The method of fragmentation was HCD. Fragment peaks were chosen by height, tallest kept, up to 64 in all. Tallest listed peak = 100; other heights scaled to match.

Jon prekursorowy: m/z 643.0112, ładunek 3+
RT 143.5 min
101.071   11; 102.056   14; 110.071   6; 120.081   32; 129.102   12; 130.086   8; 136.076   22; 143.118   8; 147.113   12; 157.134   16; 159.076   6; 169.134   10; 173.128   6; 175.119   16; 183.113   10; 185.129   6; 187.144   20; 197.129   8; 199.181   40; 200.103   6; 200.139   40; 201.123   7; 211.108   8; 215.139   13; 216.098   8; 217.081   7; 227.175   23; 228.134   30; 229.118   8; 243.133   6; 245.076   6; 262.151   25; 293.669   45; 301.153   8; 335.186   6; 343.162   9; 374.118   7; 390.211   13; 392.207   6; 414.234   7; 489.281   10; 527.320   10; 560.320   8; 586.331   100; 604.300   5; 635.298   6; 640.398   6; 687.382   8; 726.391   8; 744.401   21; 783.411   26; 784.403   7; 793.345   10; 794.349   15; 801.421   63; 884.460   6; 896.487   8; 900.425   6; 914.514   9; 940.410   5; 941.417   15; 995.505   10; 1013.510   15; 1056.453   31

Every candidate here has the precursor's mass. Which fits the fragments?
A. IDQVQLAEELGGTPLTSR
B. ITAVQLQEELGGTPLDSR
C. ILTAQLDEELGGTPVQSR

C

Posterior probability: 0.99
Annotated peaks:
101.071,imm Q
102.056,imm E
159.076,internal GT
169.134,internal PV-CO
175.119,y1
187.144,internal LT-CO
197.129,internal PV
199.181,a2
200.103,internal AQ
200.139,internal VQ-CO
201.123,internal LD-CO
215.139,internal LT
216.098,internal QS
217.081,internal DE-CO
227.175,b2
228.134,internal VQ
229.118,internal LD
243.133,internal EL
245.076,internal DE
262.151,y2
293.669,y5^2
301.153,internal TAQ
335.186,y6-H2O^2
374.118,internal DEE
390.211,y3
392.207,y8-H2O^2
414.234,internal LTAQ
489.281,y4
527.320,b5
586.331,y5
640.398,b6
687.382,y6
726.391,y7-H2O
744.401,y7
783.411,y8-H2O
784.403,y8-NH3
801.421,y8
896.487,y9-H2O
914.514,y9
995.505,b9-H2O
1013.510,b9